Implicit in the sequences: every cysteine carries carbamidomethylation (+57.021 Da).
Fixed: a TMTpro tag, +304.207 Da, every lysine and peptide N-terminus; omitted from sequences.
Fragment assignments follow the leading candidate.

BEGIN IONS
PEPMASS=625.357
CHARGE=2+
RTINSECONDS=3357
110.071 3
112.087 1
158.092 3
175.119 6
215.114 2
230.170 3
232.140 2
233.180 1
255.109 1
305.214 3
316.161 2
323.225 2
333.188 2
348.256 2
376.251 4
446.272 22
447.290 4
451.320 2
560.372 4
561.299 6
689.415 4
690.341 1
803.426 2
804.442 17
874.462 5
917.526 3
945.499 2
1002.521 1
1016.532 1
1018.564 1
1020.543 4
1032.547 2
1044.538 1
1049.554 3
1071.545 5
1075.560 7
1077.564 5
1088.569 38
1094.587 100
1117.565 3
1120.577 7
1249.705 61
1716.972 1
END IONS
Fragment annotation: 175.12 [y1 +R], 232.14 [y2 +G], 333.19 [y3 +T], 446.27 [y4 +L], 561.30 [y5 +D], 690.34 [y6 +E], 803.43 [y7 +L], 874.46 [y8 +A], 376.25 [b1 +A], 447.29 [b2 +A], 560.37 [b3 +L], 689.42 [b4 +E], 804.44 [b5 +D], 917.53 [b6 +L], 1018.56 [b7 +T], 158.09 [y1-NH3], 215.11 [y2-NH3], 316.16 [y3-NH3], 348.26 [a1], 1249.71 [precursor], 112.09 [R-NH3 immonium], 305.21 [cleaved tag]
Peptide: AALEDLTGR
Confidence: 99%
Elemental formula: C47[13C]7H93N13[15N]2O18
Matched intensity: 44%
Bond coverage: 8 of 8
Protein match: Kinectin 1 (Ktn1, A0A8I6A4W2)
Residues: 883-891
Species: Rattus norvegicus
Observed mass: 1248.699 Da
Stretches of unproven order: none

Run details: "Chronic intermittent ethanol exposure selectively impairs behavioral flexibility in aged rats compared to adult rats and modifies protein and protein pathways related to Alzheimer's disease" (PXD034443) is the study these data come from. The biological material was derived from Rattus norvegicus. Recorded for this sample: material: hippocampus; time: young adult (8 weeks old at start); tmt mix: ethanol gavage and water gavage rats; fraction: 21. The peptides result from digestion with trypsin. The measurements were made on Q Exactive HF.